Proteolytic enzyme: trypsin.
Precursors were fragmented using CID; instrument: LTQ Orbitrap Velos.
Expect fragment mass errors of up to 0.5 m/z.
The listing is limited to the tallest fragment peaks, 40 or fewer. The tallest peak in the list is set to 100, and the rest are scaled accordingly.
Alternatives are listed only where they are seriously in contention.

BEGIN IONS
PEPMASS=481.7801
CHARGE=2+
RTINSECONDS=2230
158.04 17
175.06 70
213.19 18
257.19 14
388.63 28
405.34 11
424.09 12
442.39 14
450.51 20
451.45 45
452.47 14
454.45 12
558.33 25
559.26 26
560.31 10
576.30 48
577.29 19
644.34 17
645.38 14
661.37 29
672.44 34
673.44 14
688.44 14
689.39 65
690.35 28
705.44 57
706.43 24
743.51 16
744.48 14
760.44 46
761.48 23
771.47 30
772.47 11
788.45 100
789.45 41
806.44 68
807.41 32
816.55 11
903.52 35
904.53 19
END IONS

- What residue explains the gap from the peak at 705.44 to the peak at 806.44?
  The separation is 101.00, consistent with threonine (T) at residue mass 101.05.

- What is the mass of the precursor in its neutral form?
  Computed: 961.546 Da. Method: (m/z − 1.00728) × 2.

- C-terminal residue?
  R = arginine.

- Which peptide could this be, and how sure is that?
  #1 RTFGNIVR, 0.99

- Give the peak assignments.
  158.04 -> y1-NH3; 175.06 -> y1; 257.19 -> y2-NH3; 405.34 -> b3; 558.33 -> y5 or b5-H2O; 559.26 -> b5-NH3; 560.31 -> b5-NH3 isotope; 576.30 -> b5; 577.29 -> b5 isotope; 661.37 -> a6; 689.39 -> b6; 690.35 -> b6 isotope; 705.44 -> y6; 706.43 -> y6 isotope; 788.45 -> b7; 789.45 -> b7 isotope; 806.44 -> y7; 807.41 -> y7 isotope

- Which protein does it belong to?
  Surface lipoprotein (p65, Q5ZZN0, Mesomycoplasma hyopneumoniae), residues 421 to 428.